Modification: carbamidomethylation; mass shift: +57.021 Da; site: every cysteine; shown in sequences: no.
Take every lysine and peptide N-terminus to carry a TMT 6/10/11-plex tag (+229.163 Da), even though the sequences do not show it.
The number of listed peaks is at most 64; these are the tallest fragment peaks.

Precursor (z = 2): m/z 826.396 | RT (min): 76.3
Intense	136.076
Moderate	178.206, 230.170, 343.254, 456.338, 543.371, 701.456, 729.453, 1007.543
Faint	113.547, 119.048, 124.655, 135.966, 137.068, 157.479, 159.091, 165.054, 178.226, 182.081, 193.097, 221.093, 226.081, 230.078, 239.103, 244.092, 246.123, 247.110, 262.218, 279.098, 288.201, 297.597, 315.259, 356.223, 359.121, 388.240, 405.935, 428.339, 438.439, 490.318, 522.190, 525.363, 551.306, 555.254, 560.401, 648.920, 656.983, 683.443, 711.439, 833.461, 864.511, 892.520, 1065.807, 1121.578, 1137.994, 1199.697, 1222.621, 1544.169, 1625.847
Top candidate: LISWYDNEYGY
Confidence in the match: 99%
Modified residues: only the fixed ones | Molecular formula: C76[13C]4H107N14[15N]O23 | Theoretical neutral mass: 1650.7769 Da | Explained intensity: 70% | Backbone bonds with an ion: 9 of 10 | Measured neutral mass: 1650.777 Da | Peptide ends: one end was not made by the enzyme | Order not shown by the fragments: E8-Y9
Peak annotations:
* 136.08 = immonium Y
* 159.09 = immonium W
* 182.08 = y1
* 221.09 = y2-H2O
* 226.08 = internal-NE-H2O
* 230.08 = internal-DN
* 230.17 = intact tag
* 239.10 = y2
* 244.09 = internal-NE
* 279.10 = internal-YD
* 315.26 = a1
* 343.25 = b1
* 359.12 = internal-DNE
* 428.34 = a2
* 456.34 = b2
* 525.36 = b3-H2O
* 543.37 = b3
* 701.46 = a4
* 711.44 = b4-H2O
* 729.45 = b4
* 892.52 = b5
* 1007.54 = b6
* 1121.58 = b7

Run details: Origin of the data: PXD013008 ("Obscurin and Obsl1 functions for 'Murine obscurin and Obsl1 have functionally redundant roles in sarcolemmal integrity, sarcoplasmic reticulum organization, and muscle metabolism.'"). Origin (species): Mus musculus. Conditions of this sample: run type: fraction series; material: tibialis anterior muscle. Digested with trypsin. Data were collected with HCD fragmentation on LTQ Orbitrap Elite.